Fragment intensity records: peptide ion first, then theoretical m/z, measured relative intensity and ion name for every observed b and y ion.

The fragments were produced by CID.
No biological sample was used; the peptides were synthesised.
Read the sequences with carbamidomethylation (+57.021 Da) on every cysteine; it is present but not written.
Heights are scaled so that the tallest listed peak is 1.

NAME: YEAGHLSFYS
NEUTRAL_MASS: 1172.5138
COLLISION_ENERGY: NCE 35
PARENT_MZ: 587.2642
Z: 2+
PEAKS
[269.11,0.150] = y(2); [293.11,0.170] = b(2); [364.15,0.020] = b(3); [379.68,0.020] = b(7)(2+); [405.69,0.010] = y(7)(2+); [416.18,0.050] = y(3); [453.21,0.060] = b(8)(2+); [503.21,0.070] = y(4);
[505.73,0.050] = y(9)(2+); [534.74,1.000] = b(9)(2+); [558.23,0.150] = b(5); [616.30,0.050] = y(5); [671.31,0.110] = b(6); [753.36,0.020] = y(6); [758.35,0.160] = b(7); [810.38,0.050] = y(7);
[881.42,0.310] = y(8); [905.42,0.440] = b(8); [1010.46,0.020] = y(9); [1068.48,0.170] = b(9)

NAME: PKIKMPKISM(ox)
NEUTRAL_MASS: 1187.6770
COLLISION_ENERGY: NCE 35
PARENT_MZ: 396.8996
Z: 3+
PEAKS
[166.05,0.189] = y(1); [226.15,0.216] = b(2); [234.17,0.108] = b(4)(2+); [253.09,0.095] = y(2); [296.16,0.662] = y(5)(2+); [299.69,0.716] = b(5)(2+); [339.24,0.162] = b(3); [348.22,0.081] = b(6)(2+);
[361.68,0.297] = y(6)(2+); [366.17,0.068] = y(3); [412.26,0.041] = b(7)(2+); [425.73,0.027] = y(7)(2+); [467.33,0.216] = b(4); [468.81,0.149] = b(8)(2+); [482.27,0.487] = y(8)(2+); [494.26,0.054] = y(4);
[512.32,0.270] = b(9)(2+); [546.32,0.432] = y(9)(2+); [591.32,1.000] = y(5); [598.37,0.108] = b(5); [722.36,0.122] = y(6)

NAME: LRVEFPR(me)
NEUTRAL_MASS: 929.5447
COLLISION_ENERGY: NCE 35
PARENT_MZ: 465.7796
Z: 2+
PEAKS
[189.13,0.610] = y(1); [249.66,0.040] = b(4)(2+); [270.19,0.260] = b(2); [286.19,0.230] = y(2); [331.19,0.020] = y(5)(2+); [369.26,0.060] = b(3); [371.72,0.040] = b(6)(2+); [409.24,0.170] = y(6)(2+);
[433.26,0.850] = y(3); [498.30,0.700] = b(4); [562.30,0.360] = y(4); [645.37,0.580] = b(5); [661.37,1.000] = y(5); [742.42,0.210] = b(6)

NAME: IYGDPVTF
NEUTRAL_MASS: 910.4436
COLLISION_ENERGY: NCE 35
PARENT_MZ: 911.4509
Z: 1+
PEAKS
[267.13,0.050] = y(2); [277.15,0.020] = b(2); [449.20,0.130] = b(4); [463.26,0.690] = y(4); [546.26,0.040] = b(5); [578.28,0.050] = y(5); [635.30,0.100] = y(6); [645.32,0.740] = b(6);
[746.37,1.000] = b(7); [798.37,0.070] = y(7)

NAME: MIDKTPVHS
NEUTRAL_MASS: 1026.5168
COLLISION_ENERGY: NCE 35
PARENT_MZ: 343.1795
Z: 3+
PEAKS
[171.59,0.030] = y(3)(2+); [220.12,0.110] = y(4)(2+); [244.63,0.060] = b(4)(2+); [245.13,0.120] = b(2); [270.64,0.100] = y(5)(2+); [295.15,0.080] = b(5)(2+); [334.69,0.080] = y(6)(2+); [360.16,0.020] = b(3);
[392.20,0.590] = y(7)(2+); [439.23,0.330] = y(4); [448.75,1.000] = y(8)(2+); [461.74,0.030] = b(8)(2+); [488.25,0.100] = b(4); [540.28,0.020] = y(5); [589.30,0.020] = b(5)